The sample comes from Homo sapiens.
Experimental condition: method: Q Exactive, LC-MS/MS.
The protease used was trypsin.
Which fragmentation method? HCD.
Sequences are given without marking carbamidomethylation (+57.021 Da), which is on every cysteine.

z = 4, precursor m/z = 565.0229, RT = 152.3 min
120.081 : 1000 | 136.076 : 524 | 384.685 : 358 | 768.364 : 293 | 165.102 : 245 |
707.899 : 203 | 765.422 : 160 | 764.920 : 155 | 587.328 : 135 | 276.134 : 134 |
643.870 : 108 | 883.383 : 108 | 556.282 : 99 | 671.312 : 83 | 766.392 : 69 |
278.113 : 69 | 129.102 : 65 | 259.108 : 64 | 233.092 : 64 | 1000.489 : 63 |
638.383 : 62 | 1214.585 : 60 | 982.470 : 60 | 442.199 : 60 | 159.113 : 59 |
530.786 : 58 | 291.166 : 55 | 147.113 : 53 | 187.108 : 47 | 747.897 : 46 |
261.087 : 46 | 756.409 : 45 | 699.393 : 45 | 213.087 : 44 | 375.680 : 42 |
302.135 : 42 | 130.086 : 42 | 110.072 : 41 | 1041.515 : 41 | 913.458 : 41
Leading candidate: FQFERLGYFSVDPDSHQGK (confidence 90%)
Calculated monoisotopic mass: 2256.0600 Da
Precursor error: +1.1 ppm
Matched intensity: 63%
Cleavages seen: 7 of 18
From protein: Glutamine--tRNA ligase (QARS1, P47897)
Position in protein: 741-759
Measured neutral mass: 2256.062 Da
Order not shown by the fragments: F1-Q2, F3-Y8, F9-V11, S15-G18
Peak labels:
m/z 147.113: y1
m/z 556.282: y5
m/z 671.312: y6
m/z 768.364: y7
m/z 384.685: y7(2+)
m/z 883.383: y8
m/z 442.199: y8(2+)
m/z 276.134: b2
m/z 1041.515: b8
m/z 129.102: y1-H2O
m/z 130.086: y1-NH3
m/z 187.108: y2-NH3
m/z 375.680: y7-H2O(2+)
m/z 259.108: b2-NH3
m/z 213.087: DP internal
m/z 302.135: SVD internal
m/z 110.072: imm(H)
m/z 120.081: imm(F)
m/z 136.076: imm(Y)